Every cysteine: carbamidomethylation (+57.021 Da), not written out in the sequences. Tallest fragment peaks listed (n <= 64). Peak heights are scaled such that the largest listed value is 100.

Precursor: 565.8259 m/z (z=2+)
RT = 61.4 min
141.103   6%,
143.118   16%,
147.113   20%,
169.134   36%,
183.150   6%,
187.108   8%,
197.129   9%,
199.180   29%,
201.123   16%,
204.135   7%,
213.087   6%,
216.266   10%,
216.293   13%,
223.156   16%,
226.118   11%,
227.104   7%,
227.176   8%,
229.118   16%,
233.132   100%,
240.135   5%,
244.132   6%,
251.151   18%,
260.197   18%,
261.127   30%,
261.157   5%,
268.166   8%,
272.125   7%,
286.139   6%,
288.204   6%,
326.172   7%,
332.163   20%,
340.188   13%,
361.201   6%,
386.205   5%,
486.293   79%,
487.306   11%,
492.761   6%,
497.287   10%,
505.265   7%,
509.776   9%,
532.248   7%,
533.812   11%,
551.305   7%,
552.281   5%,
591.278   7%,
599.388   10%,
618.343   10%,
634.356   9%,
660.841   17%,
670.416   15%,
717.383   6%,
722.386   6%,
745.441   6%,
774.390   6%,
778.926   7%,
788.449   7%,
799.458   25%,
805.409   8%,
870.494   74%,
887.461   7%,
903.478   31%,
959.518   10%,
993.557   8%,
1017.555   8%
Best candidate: FLLPYVHNK
Assignment confidence: speculative
Close rivals: LIDGILTEQK picked at isotope +1 [speculative]
More than one sequence is compatible with the scan.
Observed mass: 1129.637 Da
Annotation (best match):
141.103   6% unassigned,
143.118   16% unassigned,
147.113   20% y1,
169.134   36% unassigned,
183.150   6% unassigned,
187.108   8% unassigned,
197.129   9% unassigned,
199.180   29% unassigned,
201.123   16% unassigned,
204.135   7% unassigned,
213.087   6% unassigned,
216.266   10% unassigned,
216.293   13% unassigned,
223.156   16% unassigned,
226.118   11% unassigned,
227.104   7% unassigned,
227.176   8% unassigned,
229.118   16% unassigned,
233.132   100% unassigned,
240.135   5% unassigned,
244.132   6% y2-NH3,
251.151   18% unassigned,
260.197   18% unassigned,
261.127   30% unassigned,
261.157   5% b2,
268.166   8% unassigned,
272.125   7% unassigned,
286.139   6% unassigned,
288.204   6% unassigned,
326.172   7% unassigned,
332.163   20% unassigned,
340.188   13% unassigned,
361.201   6% unassigned,
386.205   5% unassigned,
486.293   79% unassigned,
487.306   11% unassigned,
492.761   6% b8++,
497.287   10% y4,
505.265   7% unassigned,
509.776   9% unassigned,
532.248   7% unassigned,
533.812   11% unassigned,
551.305   7% unassigned,
552.281   5% unassigned,
591.278   7% unassigned,
599.388   10% unassigned,
618.343   10% unassigned,
634.356   9% b5,
660.841   17% unassigned,
670.416   15% unassigned,
717.383   6% unassigned,
722.386   6% unassigned,
745.441   6% unassigned,
774.390   6% unassigned,
778.926   7% unassigned,
788.449   7% unassigned,
799.458   25% unassigned,
805.409   8% unassigned,
870.494   74% b7,
887.461   7% unassigned,
903.478   31% unassigned,
959.518   10% unassigned,
993.557   8% unassigned,
1017.555   8% unassigned
Likely co-fragmented peptide: M(ox)IAEAIPELK, charge 2, m/z 565.81; its peaks: 260.20 -> y2, 261.13 -> b2, 332.16 -> b3, 486.29 -> y4, 670.42 -> y6, 799.46 -> y7

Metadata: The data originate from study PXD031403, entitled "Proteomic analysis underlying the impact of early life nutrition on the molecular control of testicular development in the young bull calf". Sampled organism(s): Bos taurus. Conditions of this sample: material: testes parenchyma. Digested with trypsin. Tandem mass spectra were obtained on Q Exactive by means of HCD fragmentation.